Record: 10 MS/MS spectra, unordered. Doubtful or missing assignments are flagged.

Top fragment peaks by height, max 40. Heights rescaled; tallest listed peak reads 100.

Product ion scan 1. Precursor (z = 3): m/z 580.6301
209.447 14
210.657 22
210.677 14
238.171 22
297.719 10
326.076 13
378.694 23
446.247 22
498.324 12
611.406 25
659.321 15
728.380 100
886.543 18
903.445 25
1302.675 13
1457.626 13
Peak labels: 238.171 y2 | 498.324 y4 | 611.406 y5 | 886.543 y7 | 446.247 b4 | 659.321 b7-H3PO4 | 378.694 b8-H3PO4(2+) | 903.445 b9-H3PO4
Rank 1: DR(+6.02)PASGS(+79.97)PFQLFLSK(+4.03)
Certainty: likely
Not ruled out: DR(+6.02)PAS(+79.97)GSPFQLFLSK(+4.03), long shot
Localization is not certain.

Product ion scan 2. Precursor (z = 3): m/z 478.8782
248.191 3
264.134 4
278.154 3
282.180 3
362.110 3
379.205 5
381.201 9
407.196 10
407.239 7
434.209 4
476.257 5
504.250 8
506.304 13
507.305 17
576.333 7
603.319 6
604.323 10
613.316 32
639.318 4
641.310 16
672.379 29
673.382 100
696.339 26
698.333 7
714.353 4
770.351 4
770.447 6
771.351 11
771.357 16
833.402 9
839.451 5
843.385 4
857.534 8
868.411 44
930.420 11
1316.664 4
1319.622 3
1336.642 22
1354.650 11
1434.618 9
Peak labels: 407.239 y3 | 278.154 b2 | 407.196 b3 | 504.250 b4 | 641.310 b5 | 698.333 b6 | 476.257 y4-H3PO4 | 639.318 y5-H3PO4 | 696.339 y6-H3PO4 | 833.402 y7-H3PO4 | 843.385 b7-H2O | 930.420 b8-H3PO4 | 379.205 a3 | 613.316 a5 | 1434.618 precursor
Rank 1: DR(+6.02)EPHGYS(+79.97)PER(+6.02)
Certainty: near certain
Calculated monoisotopic mass: 1433.6128 Da | Bond coverage: 6 of 10 | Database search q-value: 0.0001

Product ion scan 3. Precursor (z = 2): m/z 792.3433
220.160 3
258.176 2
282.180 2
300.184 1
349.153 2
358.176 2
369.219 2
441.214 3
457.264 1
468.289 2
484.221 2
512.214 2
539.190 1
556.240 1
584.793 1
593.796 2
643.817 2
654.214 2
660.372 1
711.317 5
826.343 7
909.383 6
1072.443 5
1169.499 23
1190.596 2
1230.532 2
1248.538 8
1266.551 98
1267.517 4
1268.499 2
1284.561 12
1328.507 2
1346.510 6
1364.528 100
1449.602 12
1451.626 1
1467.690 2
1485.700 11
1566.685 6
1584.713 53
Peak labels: 369.219 y3 | 468.289 y4 | 711.317 y5 | 826.343 y6 | 1364.528 y10 | 220.160 b2 | 909.383 y7-H3PO4 | 1072.443 y8-H3PO4 | 1169.499 y9-H3PO4 | 1266.551 y10-H3PO4 | 1346.510 y10-H2O | 300.184 b3-NH3 | 660.372 b6-H3PO4 | 358.176 PPY internal | 539.190 PPYT(+79.97) internal | 654.214 PPYT(+79.97)D internal
Rank 1: SK(+4.03)PPYT(+79.97)DY(+79.97)VSTR(+6.02)
Certainty: near certain
Calculated monoisotopic mass: 1582.6715 Da | Bond coverage: 5 of 11 | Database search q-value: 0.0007

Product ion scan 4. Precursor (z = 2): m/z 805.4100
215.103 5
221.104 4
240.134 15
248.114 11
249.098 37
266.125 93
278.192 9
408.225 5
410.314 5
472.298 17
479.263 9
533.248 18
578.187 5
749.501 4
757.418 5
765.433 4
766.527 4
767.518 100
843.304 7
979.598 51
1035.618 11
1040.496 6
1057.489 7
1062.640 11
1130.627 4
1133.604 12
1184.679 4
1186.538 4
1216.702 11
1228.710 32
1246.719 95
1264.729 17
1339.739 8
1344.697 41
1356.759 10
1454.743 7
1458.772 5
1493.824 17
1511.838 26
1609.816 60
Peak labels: 278.192 y2 | 410.314 y3 | 767.518 y6 | 979.598 y8 | 1344.697 y11 | 266.125 b2 | 843.304 b7 | 1062.640 y9-H3PO4 | 1246.719 y11-H3PO4 | 1454.743 y12-H2O | 248.114 b2-H2O | 249.098 b2-NH3 | 533.248 b5-H3PO4 | 1609.816 precursor | 578.187 PST(+79.97)PD internal
Rank 1: HQPST(+79.97)PDPFLK(+4.03)PR(+6.02)
Certainty: very likely
Not ruled out: HQPS(+79.97)TPDPFLK(+4.03)PR(+6.02), long shot
Localization is not certain.
Calculated monoisotopic mass: 1608.8059 Da | Bond coverage: 5 of 12 | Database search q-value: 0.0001

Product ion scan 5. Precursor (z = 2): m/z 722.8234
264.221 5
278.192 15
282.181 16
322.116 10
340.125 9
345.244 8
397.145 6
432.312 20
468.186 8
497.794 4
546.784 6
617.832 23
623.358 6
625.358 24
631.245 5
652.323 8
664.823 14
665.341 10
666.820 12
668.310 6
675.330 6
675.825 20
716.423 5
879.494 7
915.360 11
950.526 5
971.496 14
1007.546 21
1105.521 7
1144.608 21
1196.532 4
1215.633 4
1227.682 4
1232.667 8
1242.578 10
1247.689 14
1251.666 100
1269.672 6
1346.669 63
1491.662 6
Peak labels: 264.221 y2 | 432.312 y4 | 1105.521 y10 | 1242.578 y11 | 340.125 b3 | 397.145 b4 | 468.186 b5 | 631.245 b6 | 716.423 y7-H3PO4 | 879.494 y8-H3PO4 | 950.526 y9-H3PO4 | 1007.546 y10-H3PO4 | 1144.608 y11-H3PO4 | 322.116 b3-H2O | 915.360 b9-H3PO4 | 1196.532 b12-H3PO4 | 282.181 PAI internal
Rank 1: SDHGAYSQS(+79.97)PAIK(+4.03)
Certainty: likely
Not ruled out: SDHGAYS(+79.97)QSPAIK(+4.03), long shot
Localization is not certain.

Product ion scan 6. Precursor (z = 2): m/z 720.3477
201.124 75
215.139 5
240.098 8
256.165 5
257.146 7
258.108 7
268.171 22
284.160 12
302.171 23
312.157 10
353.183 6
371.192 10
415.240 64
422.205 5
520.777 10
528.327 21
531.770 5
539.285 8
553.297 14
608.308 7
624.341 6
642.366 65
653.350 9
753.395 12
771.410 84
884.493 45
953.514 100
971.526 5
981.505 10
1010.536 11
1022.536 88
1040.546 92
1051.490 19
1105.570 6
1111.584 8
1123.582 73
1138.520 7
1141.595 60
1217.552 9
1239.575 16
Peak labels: 268.171 y2 | 415.240 y3 | 528.327 y4 | 642.366 y5 | 771.410 y6 | 884.493 y7 | 1051.490 y8 | 1138.520 y9 | 1239.575 y10 | 201.124 b2 | 302.171 b3 | 753.395 y6-H2O | 953.514 y8-H3PO4 | 1040.546 y9-H3PO4 | 520.777 y9-H3PO4(2+) | 1141.595 y10-H3PO4 | 284.160 b3-H2O | 371.192 b4-H2O | 215.139 LT internal
Rank 1: SLTSS(+79.97)LENIFSR(+6.02)
Certainty: near certain
Calculated monoisotopic mass: 1438.6801 Da | Bond coverage: 9 of 11 | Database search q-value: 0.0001

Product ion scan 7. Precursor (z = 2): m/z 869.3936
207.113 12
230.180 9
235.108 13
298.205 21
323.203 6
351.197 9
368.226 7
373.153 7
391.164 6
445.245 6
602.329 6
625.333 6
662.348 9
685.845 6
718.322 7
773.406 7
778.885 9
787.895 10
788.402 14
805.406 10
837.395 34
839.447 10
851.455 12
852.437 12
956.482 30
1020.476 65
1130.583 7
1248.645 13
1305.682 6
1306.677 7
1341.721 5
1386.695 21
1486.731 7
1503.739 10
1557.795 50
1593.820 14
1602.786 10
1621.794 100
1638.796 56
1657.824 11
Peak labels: 298.205 y2 | 445.245 y3 | 1020.476 y8 | 625.333 y10(2+) | 235.108 b2 | 718.322 b6 | 956.482 y8-CH4SO | 391.164 b4-H3PO4 | 207.113 a2 | 837.395 precursor-CH4SO(2+)
Rank 1: YASS(+79.97)PK(+4.03)PNNSYM(+15.99)FK(+4.03)
Certainty: likely
Not ruled out: YAS(+79.97)SPK(+4.03)PNNSYM(+15.99)FK(+4.03), long shot
Localization is not certain.

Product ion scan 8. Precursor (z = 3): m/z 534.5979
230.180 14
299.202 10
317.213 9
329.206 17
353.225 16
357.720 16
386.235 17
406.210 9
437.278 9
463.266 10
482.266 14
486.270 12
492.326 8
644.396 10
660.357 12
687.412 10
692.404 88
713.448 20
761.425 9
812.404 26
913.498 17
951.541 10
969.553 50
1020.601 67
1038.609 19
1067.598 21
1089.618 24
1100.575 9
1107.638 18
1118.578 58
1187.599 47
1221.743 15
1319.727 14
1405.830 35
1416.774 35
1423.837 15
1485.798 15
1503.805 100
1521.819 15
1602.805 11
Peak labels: 353.225 y3 | 482.266 y4 | 692.404 y6 | 1118.578 y9 | 317.213 b3 | 761.425 y7-H3PO4 | 1020.601 y9-H3PO4 | 1100.575 y9-H2O | 1187.599 y10-H3PO4 | 1319.727 y11-H3PO4 | 1416.774 y12-H3PO4 | 299.202 b3-H2O | 386.235 b4-H3PO4 | 812.404 b7-H3PO4 | 230.180 PK(+4.03) internal
Rank 1: SPK(+4.03)S(+79.97)PR(+6.02)S(+79.97)PLEATR(+6.02)
Certainty: near certain
Calculated monoisotopic mass: 1600.7716 Da | Bond coverage: 5 of 12 | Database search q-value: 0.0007

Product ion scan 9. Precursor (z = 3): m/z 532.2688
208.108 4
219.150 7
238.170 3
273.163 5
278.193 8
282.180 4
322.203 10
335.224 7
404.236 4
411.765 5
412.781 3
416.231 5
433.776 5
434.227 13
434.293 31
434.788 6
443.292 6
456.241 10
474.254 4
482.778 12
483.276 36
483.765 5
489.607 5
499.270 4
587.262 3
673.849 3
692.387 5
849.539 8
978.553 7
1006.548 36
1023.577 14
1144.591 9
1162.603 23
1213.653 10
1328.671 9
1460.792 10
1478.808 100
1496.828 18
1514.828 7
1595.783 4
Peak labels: 238.170 y2 | 335.224 y3 | 587.262 y11(2+) | 1006.548 b9 | 404.236 y4-H3PO4 | 692.387 b6-NH3 | 1162.603 b11-H3PO4 | 673.849 b13-H3PO4(2+) | 978.553 a9
Rank 1: R(+6.02)R(+6.02)PESAPAESS(+79.97)PSK(+4.03)
Certainty: likely
Not ruled out: R(+6.02)R(+6.02)PESAPAES(+79.97)SPSK(+4.03), long shot
Localization is not certain.

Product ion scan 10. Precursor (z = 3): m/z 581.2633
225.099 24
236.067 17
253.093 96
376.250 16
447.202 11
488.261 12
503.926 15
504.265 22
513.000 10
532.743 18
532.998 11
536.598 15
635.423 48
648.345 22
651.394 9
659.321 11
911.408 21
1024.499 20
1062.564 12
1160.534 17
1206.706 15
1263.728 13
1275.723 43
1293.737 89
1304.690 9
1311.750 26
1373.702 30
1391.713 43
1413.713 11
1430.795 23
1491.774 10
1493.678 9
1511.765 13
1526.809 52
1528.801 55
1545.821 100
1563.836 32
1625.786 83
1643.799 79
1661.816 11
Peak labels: 376.250 y3 | 635.423 y5 | 253.093 b2 | 1304.690 y11-H2O | 1391.713 y12-H3PO4 | 1528.801 y13-H3PO4 | 1493.678 b13-H3PO4 | 225.099 a2
Rank 1: DHS(+79.97)SSR(+6.02)PSS(+79.97)PR(+6.02)PQK(+4.03)
Certainty: long shot
Not ruled out: DHSS(+79.97)SR(+6.02)PSS(+79.97)PR(+6.02)PQK(+4.03), long shot; DHSSS(+79.97)R(+6.02)PSS(+79.97)PR(+6.02)PQK(+4.03), long shot; DHSSSR(+6.02)PS(+79.97)S(+79.97)PR(+6.02)PQK(+4.03), long shot
Localization is not certain.

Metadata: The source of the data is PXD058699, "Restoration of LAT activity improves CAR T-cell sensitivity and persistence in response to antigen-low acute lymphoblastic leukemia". This one is from Homo sapiens. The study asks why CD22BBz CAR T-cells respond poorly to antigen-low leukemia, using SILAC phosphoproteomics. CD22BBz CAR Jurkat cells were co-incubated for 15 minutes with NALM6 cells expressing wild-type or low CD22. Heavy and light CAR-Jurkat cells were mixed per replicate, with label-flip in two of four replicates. The enzyme used for digestion was trypsin. MS instrument: Q Exactive HF-X. Fragment m/z values are singly charged equivalents where a charge could be assigned, and as recorded otherwise.